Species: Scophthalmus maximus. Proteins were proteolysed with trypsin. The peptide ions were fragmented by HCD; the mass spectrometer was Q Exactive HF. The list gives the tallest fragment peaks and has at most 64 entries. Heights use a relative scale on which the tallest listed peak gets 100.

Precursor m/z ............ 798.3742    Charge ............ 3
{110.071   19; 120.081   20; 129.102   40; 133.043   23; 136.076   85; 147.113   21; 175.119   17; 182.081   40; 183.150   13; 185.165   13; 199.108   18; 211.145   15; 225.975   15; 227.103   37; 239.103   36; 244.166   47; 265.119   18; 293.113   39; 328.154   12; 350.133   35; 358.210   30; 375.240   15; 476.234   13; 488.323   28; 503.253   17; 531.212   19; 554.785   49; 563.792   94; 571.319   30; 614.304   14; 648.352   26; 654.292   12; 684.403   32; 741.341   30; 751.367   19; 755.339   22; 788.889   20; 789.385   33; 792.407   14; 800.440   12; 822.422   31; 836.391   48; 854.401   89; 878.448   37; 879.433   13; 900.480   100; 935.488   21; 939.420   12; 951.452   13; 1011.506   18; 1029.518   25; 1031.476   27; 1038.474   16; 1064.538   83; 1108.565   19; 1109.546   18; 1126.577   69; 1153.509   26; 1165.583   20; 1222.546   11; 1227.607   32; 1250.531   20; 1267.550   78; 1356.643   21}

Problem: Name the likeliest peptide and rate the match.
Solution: KFVLC(cam)TEC(cam)DNPETDLNVNPK, 0.99

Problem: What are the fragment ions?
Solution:
mz,ion
147.113,y1
244.166,y2
358.210,y3
571.319,y5
684.403,y6
900.480,y8
1029.518,y9
1126.577,y10
563.792,y10²⁺
375.240,b3
488.323,b4
648.352,b5
878.448,b7
1038.474,b8
1153.509,b9
1267.550,b10
129.102,y1-H2O
1011.506,y9-H2O
1108.565,y10-H2O
1109.546,y10-NH3
554.785,y10-H2O²⁺
1250.531,b10-NH3
199.108,int(PE-CO)
227.103,int(PE)
120.081,F immonium
133.043,C(cam) immonium

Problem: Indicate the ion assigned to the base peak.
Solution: Peak m/z 900.480 -> y8: the last 8 residues (TDLNVNPK), charge 1+.

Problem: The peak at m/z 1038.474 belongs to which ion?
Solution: The peak at m/z 1038.474 belongs to b8, i.e. the first 8 residues (KFVLCTEC), charge 1+.

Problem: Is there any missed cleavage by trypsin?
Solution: 1; cleavage was missed after K1.